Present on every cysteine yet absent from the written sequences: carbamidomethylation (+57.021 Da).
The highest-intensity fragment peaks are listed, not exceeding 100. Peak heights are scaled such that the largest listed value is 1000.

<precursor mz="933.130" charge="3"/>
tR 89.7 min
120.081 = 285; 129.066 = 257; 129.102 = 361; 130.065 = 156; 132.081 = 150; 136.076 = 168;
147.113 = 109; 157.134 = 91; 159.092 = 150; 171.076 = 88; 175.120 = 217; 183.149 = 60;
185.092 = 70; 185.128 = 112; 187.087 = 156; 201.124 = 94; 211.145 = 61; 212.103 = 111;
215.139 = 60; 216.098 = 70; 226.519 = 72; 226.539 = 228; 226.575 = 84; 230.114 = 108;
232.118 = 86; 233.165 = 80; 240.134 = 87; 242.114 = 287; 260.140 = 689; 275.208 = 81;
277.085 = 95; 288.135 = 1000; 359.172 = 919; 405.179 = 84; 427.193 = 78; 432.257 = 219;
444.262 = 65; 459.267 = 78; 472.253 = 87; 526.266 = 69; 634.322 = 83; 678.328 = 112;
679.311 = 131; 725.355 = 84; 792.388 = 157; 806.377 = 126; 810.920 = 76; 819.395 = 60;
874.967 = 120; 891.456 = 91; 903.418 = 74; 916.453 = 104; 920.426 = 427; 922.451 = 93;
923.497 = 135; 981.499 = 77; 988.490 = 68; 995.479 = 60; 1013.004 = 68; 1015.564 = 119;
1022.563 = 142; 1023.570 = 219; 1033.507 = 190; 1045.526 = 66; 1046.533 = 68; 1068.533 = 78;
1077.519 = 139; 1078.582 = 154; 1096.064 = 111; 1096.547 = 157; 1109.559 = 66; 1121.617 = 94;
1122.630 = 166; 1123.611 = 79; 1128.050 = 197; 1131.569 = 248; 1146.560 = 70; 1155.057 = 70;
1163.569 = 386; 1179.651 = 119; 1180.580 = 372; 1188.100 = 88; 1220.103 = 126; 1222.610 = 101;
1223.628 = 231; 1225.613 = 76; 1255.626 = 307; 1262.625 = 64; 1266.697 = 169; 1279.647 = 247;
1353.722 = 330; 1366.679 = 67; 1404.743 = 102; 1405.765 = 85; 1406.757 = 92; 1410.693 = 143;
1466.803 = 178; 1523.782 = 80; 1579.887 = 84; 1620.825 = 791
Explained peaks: y1+ 175.120, y3+ 432.257, y5+ 678.328, y6+ 806.377, y8+ 1033.507, y9+ 1180.580, y10+ 1279.647, y11+ 1410.693, y12+ 1523.782, y13+ 1620.825, y13++ 810.920, y14++ 874.967, y16++ 1013.004, y17++ 1077.519, y18++ 1128.050, y19++ 1163.569, y20++ 1220.103, y21++ 1255.626, b2+ 288.135, b3+ 359.172, b4+ 472.253, b8+ 920.426, y10-NH3+ 1262.625, y17-CH4SO++ 1045.526, y17-H2O++ 1068.533, y19-CH4SO++ 1131.569, y19-NH3++ 1155.057, y21-CH4SO++ 1223.628, a2+ 260.140, a4+ 444.262, internal AI-CO 157.134, internal PI-CO 183.149, internal AI 185.128, internal PI 211.145, internal EM(ox) 277.085, internal M(ox)EK 405.179, imm(F) 120.081, imm(W) 159.092
Candidate: TWAIATEM(ox)EKPIMVFINQMDKER
ID confidence: 99%
Competing matches: nothing close
PTMs: oxidation on M8; Chemical formula: C123H197N31O37S3; Calculated monoisotopic mass: 2796.3649 Da; Matched intensity: 54%; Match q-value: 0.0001; Taxon: Fervidobacterium pennivorans; Neutral mass: 2796.368 Da

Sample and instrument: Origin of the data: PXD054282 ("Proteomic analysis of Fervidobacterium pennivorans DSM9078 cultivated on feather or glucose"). The sample was prepared from Fervidobacterium pennivorans DSM 9078. Sample details: strain: DSM 9078; genome: CP003260. Peptides were generated by digestion with trypsin. Instrument: Orbitrap Exploris 480.